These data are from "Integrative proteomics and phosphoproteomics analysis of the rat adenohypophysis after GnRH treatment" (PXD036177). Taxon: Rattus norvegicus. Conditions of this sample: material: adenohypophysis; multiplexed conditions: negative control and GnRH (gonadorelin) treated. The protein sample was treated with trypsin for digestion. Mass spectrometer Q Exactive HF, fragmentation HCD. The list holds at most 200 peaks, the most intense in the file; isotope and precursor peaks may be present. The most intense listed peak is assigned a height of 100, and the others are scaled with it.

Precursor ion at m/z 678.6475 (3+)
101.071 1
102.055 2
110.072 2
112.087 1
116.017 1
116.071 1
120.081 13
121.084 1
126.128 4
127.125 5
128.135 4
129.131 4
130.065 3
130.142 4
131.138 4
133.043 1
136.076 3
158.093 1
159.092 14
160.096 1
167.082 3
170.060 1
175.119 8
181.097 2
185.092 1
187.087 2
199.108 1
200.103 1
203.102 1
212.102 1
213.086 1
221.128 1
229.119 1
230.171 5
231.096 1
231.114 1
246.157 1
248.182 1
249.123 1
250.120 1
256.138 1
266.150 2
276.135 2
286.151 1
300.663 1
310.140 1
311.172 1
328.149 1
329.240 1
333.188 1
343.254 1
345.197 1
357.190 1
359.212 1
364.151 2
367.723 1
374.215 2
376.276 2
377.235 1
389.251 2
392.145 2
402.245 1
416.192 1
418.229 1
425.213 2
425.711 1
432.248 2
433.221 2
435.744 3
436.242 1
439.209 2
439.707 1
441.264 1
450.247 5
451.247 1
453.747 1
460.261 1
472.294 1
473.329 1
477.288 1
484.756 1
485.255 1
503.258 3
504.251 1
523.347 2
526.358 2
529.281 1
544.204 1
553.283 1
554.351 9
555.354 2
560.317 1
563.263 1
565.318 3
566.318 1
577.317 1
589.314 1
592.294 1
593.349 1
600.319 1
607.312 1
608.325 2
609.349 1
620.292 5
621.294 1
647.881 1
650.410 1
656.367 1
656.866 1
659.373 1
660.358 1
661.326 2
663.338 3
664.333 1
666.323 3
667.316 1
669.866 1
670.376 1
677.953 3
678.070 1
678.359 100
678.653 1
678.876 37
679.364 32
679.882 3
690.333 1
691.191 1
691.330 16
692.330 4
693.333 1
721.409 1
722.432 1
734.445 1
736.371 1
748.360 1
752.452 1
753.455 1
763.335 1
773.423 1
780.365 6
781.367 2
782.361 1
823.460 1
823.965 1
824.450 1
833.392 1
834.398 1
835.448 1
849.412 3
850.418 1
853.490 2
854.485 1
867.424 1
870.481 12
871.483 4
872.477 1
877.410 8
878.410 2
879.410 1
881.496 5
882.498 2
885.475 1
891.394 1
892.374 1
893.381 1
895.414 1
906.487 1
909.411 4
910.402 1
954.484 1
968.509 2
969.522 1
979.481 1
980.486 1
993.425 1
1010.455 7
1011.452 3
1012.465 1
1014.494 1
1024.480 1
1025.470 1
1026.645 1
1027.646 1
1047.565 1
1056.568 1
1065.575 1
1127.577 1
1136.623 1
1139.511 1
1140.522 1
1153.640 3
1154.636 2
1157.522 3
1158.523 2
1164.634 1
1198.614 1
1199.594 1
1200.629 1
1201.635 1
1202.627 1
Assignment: [+229.1629]-ETC[+57.0215]AWFTENYEQAR
Probability: 99%
Calculated mass: 2032.9152 Da
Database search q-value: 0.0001
Protein match: GDP-L-fucose synthase (Gfus, G3V762)
Neutral mass: 2032.921 Da
Residues whose order the peaks leave open: none
What each peak is: 101.071 immonium Q, 102.055 immonium E, 112.087 immonium R-NH3, 120.081 immonium F, 121.084 immonium F 13C, 126.128 reporter ion, 127.125 reporter ion, 128.135 reporter ion, 129.131 reporter ion, 130.142 reporter ion, 131.138 reporter ion, 133.043 immonium C(cam), 136.076 immonium Y, 158.093 y(1)-NH3, 159.092 immonium W, 160.096 immonium W 13C, 175.119 y(1), 200.103 internal QA, 203.102 internal TE-CO, 213.086 internal TE-H2O, 221.128 internal FT-CO, 230.171 intact tag, 231.096 internal TE, 231.114 internal FT-H2O, 246.157 y(2), 249.123 internal FT, 357.190 y(3)-NH3, 359.212 b(1), 374.215 y(3), 460.261 b(2), 503.258 y(4), 592.294 a(3), 620.292 b(3), 621.294 b(3) 13C, 663.338 a(4), 666.323 y(5), 691.330 b(4), 692.330 b(4) 13C, 693.333 b(4) 13C2, 763.335 y(6)-NH3, 780.365 y(6), 781.367 y(6) 13C, 849.412 a(5), 850.418 a(5) 13C, 877.410 b(5), 878.410 b(5) 13C, 879.410 b(5) 13C2, 891.394 y(7)-H2O, 892.374 y(7)-NH3, 893.381 y(7)-NH3 13C, 909.411 y(7), 993.425 y(8)-NH3, 1010.455 y(8), 1011.452 y(8) 13C, 1024.480 b(6), 1139.511 y(9)-H2O, 1140.522 y(9)-H2O 13C, 1157.522 y(9), 1158.523 y(9) 13C